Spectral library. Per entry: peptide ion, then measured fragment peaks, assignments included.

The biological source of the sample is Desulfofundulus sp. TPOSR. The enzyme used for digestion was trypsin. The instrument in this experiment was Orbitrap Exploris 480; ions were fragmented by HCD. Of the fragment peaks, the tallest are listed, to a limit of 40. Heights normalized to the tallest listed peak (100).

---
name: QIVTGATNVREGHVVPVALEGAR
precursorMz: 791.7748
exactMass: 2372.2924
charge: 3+
mass_to_charge: [110.072,175.120,196.145,197.129,214.156,224.140,242.151,303.179,323.210,324.191,341.219,406.738,616.343,659.851,673.356,673.846,682.362,709.384,722.890,723.383,731.895,772.422,772.916,785.775,786.104,812.466,851.978,902.503,911.536,938.016,966.528,967.029,1008.543,1010.610,1017.054,1058.069,1066.593,1068.056,1123.125,1221.649]
h: [6,5,11,13,54,13,29,7,11,5,10,7,6,8,5,29,9,5,5,17,6,7,16,55,95,68,5,16,20,8,40,51,6,8,77,5,100,16,5,5]
label: ["imm(H)","y_1",null,"internal VP","a_2","b_2-H2O","b_2","y_3","b_3-H2O","b_3-NH3","b_3","y_8 2+","y_6",null,"b_13-H2O 2+","b_13-NH3 2+","b_13 2+",null,"b_14-H2O 2+","b_14-NH3 2+","b_14 2+","b_15-H2O 2+","b_15-NH3 2+","precursor-H2O 3+","precursor-NH3 3+","y_8","y_16 2+","y_17 2+","y_9","y_18 2+","y_19 2+","y_19 2+ isotope","y_20-NH3 2+","y_10","y_20 2+","y_21-NH3 2+","y_21 2+",null,"y_22 2+",null]
Match probability: 99%